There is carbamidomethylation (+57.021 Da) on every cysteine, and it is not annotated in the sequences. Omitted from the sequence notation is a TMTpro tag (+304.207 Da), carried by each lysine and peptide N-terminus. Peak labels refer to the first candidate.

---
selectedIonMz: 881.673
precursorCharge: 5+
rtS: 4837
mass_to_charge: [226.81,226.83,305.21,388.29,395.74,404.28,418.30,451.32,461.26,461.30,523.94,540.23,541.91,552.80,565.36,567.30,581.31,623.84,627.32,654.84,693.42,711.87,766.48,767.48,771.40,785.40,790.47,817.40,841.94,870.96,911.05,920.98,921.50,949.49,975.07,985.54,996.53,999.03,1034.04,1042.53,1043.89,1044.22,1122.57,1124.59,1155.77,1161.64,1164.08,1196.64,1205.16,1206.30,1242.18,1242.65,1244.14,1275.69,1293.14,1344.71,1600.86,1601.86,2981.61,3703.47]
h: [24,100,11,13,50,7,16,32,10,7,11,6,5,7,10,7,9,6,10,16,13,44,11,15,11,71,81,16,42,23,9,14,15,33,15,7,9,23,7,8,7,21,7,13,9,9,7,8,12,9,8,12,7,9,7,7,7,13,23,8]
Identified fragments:
  451.32 y1
  693.42 y4
  790.47 y5
  395.74 y5^2
  461.26 y6^2
  1275.69 y10
  911.05 y12^2
  975.07 y14^2
  552.80 b7^2
  581.31 b8^2
  654.84 b9^2
  711.87 b10^2
  785.40 b11^2
  841.94 b12^2
  920.98 b14^2
  949.49 b15^2
  999.03 b16^2
  1042.53 b17^2
  1164.08 b20^2
  1043.89 b25^3
  1034.04 b17-NH3^2
  305.21 intact tag
  1044.22 b25^3 iso1
ID: NRELSAEGFNFIGTGVSGGEEGALKGPSIMPGGQK (99%)
Modifications: only the fixed ones
Chemical formula: C174[13C]21H314N46[15N]6O60S
Calculated mass: 4403.3365 Da
Intensity explained: 52%
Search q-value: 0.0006

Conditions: Peptides were generated by digestion with trypsin. Measurements were performed with Orbitrap Fusion Lumos as the instrument.